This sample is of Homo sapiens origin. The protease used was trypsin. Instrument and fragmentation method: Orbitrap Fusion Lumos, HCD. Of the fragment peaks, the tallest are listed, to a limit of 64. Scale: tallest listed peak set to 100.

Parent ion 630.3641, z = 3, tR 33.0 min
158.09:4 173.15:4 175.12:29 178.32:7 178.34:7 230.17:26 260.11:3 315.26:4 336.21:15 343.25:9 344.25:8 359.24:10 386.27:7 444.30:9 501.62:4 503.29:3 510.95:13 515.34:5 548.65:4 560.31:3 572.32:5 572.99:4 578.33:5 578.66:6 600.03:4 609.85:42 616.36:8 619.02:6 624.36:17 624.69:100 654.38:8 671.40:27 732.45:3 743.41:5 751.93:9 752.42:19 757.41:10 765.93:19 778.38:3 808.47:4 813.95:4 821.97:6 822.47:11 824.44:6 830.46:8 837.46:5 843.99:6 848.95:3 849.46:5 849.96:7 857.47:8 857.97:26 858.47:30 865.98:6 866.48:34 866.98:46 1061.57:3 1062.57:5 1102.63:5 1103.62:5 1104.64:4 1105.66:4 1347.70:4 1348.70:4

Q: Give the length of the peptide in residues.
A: Residue count: 12.

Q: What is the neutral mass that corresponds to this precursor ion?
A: Subtract 1.00728 from the m/z and multiply the result by 3: 1888.070 Da.

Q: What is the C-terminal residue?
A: Arginine, R.

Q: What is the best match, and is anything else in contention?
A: [TMT6plex]-RGLDVNK[TMT6plex]C[Carbamidomethyl]EIAR [99%]

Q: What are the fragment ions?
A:
158.09: y1-NH3+
175.12: y1+
230.17: intact tag
336.21: b4++
359.24: y3+
386.27: b1+
503.29: y6++
560.31: y7++
609.85: y8++
624.36: prec-H2O+++
624.69: prec-NH3+++
654.38: b4-NH3+
671.40: b4+
743.41: y11-H2O++
752.42: y11++
757.41: b9-NH3++
765.93: b9++
813.95: b10-NH3++
822.47: b10++